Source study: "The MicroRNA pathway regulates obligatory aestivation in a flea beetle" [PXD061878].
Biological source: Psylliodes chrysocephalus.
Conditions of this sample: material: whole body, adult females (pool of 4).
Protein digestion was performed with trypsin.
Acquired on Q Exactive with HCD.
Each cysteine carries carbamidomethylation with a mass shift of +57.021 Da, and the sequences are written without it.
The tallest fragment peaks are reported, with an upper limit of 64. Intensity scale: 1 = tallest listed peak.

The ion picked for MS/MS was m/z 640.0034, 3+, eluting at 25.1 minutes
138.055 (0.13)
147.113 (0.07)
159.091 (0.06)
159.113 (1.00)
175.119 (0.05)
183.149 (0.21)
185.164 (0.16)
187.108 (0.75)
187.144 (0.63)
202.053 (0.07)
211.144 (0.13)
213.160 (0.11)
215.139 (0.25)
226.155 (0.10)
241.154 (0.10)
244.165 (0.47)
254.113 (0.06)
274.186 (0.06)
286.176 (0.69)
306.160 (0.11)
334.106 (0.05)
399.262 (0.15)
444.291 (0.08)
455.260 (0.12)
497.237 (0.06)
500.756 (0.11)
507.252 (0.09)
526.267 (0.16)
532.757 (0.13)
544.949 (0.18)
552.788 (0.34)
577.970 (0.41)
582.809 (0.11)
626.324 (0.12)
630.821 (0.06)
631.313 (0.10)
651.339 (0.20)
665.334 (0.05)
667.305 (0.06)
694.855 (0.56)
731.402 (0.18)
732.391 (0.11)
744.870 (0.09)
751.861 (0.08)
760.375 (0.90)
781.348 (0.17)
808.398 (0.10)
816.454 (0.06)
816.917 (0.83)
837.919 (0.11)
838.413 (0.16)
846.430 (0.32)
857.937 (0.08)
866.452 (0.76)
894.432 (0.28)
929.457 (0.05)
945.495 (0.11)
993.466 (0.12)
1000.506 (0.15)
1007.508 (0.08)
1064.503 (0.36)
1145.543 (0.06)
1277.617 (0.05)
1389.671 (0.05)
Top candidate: SVVLMSHLGRPDGNPNPK
Probability correct: 99%
PTMs: none
Molecular formula: C82H136N26O25S
Calculated monoisotopic mass: 1916.9891 Da
Mass error: -0.4 ppm
Backbone bonds with an ion: 12 of 17
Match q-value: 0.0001
Observed mass: 1916.988 Da
Fragment matches: y1 (147.113), a2 (159.113), int VL-CO (185.164), b2 (187.108), int VL (213.160), y2-H2O (226.155), y2 (244.165), b3 (286.176), b4 (399.262), y4 (455.260), y10++ (526.267), y15+++ (544.949), y16+++ (577.970), y11++ (582.809), y6 (626.324), y12++ (651.339), y13++ (694.855), y14-NH3++ (751.861), y14++ (760.375), y15-NH3++ (808.398), y15++ (816.917), b16++ (837.919), y8 (838.413), y16-NH3++ (857.937), y16++ (866.452)
Probably co-isolated: SSPILNGDYNAK/2 at m/z 639.82, with y6 (667.305), y7 (781.348), y8 (894.432), y9 (1007.508)